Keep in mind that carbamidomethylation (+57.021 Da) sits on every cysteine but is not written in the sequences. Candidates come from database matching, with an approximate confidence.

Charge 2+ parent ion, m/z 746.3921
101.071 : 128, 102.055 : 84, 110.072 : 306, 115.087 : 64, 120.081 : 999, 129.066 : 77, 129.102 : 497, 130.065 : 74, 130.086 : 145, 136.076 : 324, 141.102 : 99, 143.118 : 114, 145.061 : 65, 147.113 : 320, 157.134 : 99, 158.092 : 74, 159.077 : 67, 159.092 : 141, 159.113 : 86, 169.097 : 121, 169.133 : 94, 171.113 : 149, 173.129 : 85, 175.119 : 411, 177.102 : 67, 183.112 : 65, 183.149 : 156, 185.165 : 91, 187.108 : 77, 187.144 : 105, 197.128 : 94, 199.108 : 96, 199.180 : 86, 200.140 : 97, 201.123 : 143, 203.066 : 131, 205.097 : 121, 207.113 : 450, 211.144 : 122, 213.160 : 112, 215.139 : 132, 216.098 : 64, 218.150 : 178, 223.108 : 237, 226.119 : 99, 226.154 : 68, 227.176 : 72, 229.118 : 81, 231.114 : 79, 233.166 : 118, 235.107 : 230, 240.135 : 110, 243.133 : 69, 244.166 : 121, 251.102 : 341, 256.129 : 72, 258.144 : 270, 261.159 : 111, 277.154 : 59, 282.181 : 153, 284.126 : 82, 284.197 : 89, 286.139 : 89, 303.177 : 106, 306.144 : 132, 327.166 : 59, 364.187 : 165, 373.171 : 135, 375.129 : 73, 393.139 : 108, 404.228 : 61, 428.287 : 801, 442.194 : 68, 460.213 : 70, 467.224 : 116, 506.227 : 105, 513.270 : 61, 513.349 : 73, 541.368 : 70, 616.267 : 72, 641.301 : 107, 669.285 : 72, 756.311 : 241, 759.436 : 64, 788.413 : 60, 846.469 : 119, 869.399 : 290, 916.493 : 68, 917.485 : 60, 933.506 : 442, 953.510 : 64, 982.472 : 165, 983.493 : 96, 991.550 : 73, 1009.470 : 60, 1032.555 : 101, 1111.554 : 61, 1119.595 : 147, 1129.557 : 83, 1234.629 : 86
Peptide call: SGLDSVSSW[Dioxidation]LPLAK
Chance of being right: 0.90
PTMs: dioxidation on W9; Calculated mass: 1490.7617 Da; Mass error: +5.3 ppm; Explained intensity: 31%; Bond coverage: 10 of 13; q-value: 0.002; Precursor neutral mass: 1490.770 Da; Residues whose order the peaks leave open: S1-G2, S5-V6, P11-L12
Identified fragments: y1-H2O at 129.102, y1-NH3 at 130.086, b2 at 145.061, y1 at 147.113, imm(W) at 159.092, y2-H2O at 200.140, y2-NH3 at 201.123, y2 at 218.150, b3-H2O at 240.135, b3 at 258.144, PLA internal at 282.181, GLD internal at 286.139, b4 at 373.171, SSW[Dioxidation]-H2O internal at 375.129, SSW[Dioxidation] internal at 393.139, y4 at 428.287, b5-H2O at 442.194, SSW[Dioxidation]L internal at 506.227, y5 at 541.368, y6 at 759.436, y7 at 846.469, y8 at 933.506, y10 at 1119.595, y11 at 1234.629

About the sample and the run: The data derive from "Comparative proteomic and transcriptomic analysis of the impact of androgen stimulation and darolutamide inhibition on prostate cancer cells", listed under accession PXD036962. Sample from Homo sapiens. Peptides were produced with trypsin as the protease. Which instrument and fragmentation? Q Exactive Plus and HCD.